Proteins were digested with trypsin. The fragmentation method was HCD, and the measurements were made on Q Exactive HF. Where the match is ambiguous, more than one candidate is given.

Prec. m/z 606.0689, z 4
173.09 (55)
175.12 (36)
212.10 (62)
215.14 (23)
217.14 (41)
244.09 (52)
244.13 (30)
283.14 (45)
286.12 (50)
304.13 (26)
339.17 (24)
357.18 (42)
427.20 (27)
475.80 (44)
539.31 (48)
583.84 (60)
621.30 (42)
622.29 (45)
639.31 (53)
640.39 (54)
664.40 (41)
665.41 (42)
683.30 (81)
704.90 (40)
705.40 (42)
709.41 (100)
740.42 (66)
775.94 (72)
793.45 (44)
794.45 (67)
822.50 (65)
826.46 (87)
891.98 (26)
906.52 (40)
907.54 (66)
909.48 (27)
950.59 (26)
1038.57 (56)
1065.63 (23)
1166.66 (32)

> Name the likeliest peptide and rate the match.
1) QDLPNAMTAAELTDKLGLHNLR	very strong, 99%

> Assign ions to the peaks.
175.12,y1
539.31,y4
709.41,y6
822.50,y7
950.59,y8
475.80,y8++
1065.63,y9
1166.66,y10
583.84,y10++
640.39,y11++
704.90,y12++
740.42,y13++
775.94,y14++
826.46,y15++
891.98,y16++
244.09,b2
357.18,b3
639.31,b6
339.17,b3-H2O
621.30,b6-H2O
622.29,b6-NH3
173.09,internal TA
212.10,internal PN
215.14,internal LT
244.13,internal DK
283.14,internal PNA
286.12,internal AMT-H2O
304.13,internal AMT
705.40,y12++ 13C

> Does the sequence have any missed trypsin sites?
Number missed: 1, directly after K15.

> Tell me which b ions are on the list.
b2, b3 and b6.